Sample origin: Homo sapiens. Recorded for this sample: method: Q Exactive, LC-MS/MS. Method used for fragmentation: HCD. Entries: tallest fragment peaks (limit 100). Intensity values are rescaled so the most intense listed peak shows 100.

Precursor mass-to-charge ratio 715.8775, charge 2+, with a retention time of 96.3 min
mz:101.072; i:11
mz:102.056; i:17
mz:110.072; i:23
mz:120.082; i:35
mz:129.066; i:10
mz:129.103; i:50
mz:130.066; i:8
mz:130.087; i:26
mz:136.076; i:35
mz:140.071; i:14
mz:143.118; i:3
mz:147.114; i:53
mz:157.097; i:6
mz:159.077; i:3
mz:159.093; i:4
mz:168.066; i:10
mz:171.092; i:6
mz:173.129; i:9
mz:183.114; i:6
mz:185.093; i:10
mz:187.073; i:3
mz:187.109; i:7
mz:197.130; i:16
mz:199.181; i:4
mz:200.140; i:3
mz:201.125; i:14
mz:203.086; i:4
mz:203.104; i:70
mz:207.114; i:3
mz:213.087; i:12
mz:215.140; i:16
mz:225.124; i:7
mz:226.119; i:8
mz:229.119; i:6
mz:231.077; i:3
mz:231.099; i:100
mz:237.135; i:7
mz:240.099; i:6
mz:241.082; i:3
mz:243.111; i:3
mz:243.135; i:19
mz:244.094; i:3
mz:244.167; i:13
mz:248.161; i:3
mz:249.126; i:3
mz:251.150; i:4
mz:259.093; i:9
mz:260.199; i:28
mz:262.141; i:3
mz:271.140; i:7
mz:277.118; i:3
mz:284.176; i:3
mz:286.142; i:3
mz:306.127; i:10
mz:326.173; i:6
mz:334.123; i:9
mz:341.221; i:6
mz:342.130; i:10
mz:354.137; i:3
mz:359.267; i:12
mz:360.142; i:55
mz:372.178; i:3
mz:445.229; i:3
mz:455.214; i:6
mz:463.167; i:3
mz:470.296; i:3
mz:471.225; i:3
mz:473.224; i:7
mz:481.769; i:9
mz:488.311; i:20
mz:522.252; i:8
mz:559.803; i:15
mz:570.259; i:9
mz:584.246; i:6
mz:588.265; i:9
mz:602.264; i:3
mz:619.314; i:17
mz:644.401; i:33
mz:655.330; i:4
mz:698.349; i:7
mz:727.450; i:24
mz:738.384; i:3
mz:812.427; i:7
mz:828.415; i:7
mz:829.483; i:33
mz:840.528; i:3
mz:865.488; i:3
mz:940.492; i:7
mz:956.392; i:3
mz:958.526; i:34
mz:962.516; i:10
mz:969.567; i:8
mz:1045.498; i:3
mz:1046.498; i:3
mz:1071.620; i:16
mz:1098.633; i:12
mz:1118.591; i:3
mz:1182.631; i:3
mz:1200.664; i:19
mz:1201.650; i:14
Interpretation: TEELENAGVEVLK (prob. 99%)
Mods: none | Elemental formula: C61H103N15O24 | Theoretical neutral mass: 1429.7300 Da | Matched intensity: 59% | Bonds covered: 9 of 12 | Observed mass: 1429.740 Da | Residues the ladder does not order: T1-E2, N6-A7, G8-V9
Annotated peaks: y1+ at 147.114 | y2+ at 260.199 | y3+ at 359.267 | y4+ at 488.311 | y6+ at 644.401 | y8+ at 829.483 | y9+ at 958.526 | y10+ at 1071.620 | y11+ at 1200.664 | b2+ at 231.099 | b3+ at 360.142 | b4+ at 473.224 | y1-H2O+ at 129.103 | y1-NH3+ at 130.087 | y4-H2O+ at 470.296 | b2-H2O+ at 213.087 | b3-H2O+ at 342.130 | b4-H2O+ at 455.214 | a2+ at 203.104 | a4+ at 445.229 | internal-AG-CO at 101.072 | internal-AG at 129.066 | internal-GV at 157.097 | internal-VE-CO at 201.125 | internal-EL-CO at 215.140 | internal-EL-H2O at 225.124 | internal-VE at 229.119 | internal-EE-H2O at 241.082 | internal-NAG at 243.111 | internal-EL at 243.135 | internal-EN at 244.094 | internal-EE at 259.093 | internal-GVE at 286.142 | internal-EEL at 372.178 | imm. E at 102.056